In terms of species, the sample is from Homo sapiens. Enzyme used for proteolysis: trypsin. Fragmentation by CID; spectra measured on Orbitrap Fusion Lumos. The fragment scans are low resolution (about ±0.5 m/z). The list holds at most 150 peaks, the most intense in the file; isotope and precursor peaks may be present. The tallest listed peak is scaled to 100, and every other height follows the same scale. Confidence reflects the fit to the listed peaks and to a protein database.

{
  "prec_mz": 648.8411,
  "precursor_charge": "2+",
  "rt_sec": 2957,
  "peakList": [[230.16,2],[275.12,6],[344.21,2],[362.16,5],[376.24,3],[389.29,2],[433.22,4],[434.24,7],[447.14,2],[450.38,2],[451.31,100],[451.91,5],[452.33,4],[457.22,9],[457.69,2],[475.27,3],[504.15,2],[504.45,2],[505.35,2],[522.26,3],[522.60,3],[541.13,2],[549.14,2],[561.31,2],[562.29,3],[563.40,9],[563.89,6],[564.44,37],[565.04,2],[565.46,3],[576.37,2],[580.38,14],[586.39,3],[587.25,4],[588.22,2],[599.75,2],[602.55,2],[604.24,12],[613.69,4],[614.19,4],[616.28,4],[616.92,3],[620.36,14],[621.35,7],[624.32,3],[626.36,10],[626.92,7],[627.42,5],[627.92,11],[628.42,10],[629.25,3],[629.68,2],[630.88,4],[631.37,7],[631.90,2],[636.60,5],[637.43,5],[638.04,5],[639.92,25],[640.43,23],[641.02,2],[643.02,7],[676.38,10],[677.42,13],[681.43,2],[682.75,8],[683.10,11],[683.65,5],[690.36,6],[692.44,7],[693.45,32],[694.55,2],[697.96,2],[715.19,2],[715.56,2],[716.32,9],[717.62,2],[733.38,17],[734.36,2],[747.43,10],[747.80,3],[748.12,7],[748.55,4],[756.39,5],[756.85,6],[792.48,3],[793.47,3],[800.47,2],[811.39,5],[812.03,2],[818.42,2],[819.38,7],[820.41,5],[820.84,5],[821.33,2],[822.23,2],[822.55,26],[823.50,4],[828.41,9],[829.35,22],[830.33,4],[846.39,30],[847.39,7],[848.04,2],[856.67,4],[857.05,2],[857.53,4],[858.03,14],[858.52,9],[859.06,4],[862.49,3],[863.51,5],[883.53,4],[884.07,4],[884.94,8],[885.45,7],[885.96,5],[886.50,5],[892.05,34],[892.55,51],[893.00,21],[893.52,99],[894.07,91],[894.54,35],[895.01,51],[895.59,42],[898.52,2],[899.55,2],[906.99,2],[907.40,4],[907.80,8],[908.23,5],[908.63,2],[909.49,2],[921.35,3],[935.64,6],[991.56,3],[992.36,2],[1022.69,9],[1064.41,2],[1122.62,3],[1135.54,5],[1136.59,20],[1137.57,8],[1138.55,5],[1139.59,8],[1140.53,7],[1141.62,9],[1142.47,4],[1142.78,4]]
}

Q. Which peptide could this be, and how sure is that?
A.
#1 C(cam)NSLEEIK(tmtpro) (99%)

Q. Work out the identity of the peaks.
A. 451.31 -> y1 +K(tmtpro), 564.44 -> y2 +I, 693.45 -> y3 +E, 822.55 -> y4 +E, 935.64 -> y5 +L, 1022.69 -> y6 +S, 1136.59 -> y7 +N, 275.12 -> b2 +C(cam)N, 362.16 -> b3 +S, 475.27 -> b4 +L, 604.24 -> b5 +E, 733.38 -> b6 +E, 846.39 -> b7 +I, 676.38 -> y3-NH3, 457.22 -> b4-H2O, 587.25 -> b5-NH3, 716.32 -> b6-NH3, 828.41 -> b7-H2O, 829.35 -> b7-NH3, 639.92 -> prec-H2O 2+, 588.22 -> b5-NH3 13C, 694.55 -> y3 13C, 734.36 -> b6 13C, 823.50 -> y4 13C, 830.33 -> b7-NH3 13C, 847.39 -> b7 13C, 1137.57 -> y7 13C

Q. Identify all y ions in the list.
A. y1, y2, y3, y4, y5, y6 and y7.

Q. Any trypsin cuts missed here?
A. None were missed.